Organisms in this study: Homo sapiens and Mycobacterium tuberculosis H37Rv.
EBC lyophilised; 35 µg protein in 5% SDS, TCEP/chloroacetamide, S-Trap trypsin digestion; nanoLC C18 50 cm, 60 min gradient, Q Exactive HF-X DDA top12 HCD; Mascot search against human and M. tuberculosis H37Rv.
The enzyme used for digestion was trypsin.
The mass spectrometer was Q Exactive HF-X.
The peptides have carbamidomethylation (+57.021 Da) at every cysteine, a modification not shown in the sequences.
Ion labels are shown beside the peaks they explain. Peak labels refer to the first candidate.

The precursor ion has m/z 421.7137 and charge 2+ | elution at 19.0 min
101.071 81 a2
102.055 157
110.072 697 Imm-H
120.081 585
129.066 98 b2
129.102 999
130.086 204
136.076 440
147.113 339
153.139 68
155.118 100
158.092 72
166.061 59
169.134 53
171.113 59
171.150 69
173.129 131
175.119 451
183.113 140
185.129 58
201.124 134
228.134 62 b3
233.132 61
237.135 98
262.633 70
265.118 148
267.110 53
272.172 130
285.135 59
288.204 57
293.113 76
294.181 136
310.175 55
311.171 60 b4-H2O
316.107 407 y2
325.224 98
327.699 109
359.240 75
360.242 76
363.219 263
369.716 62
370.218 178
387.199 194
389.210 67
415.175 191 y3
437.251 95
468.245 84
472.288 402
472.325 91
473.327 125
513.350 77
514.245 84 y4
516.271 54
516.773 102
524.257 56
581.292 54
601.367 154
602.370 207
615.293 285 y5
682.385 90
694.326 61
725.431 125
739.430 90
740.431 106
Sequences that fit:
1. AGVTVVHC [75%]
Measured neutral mass: 841.413 Da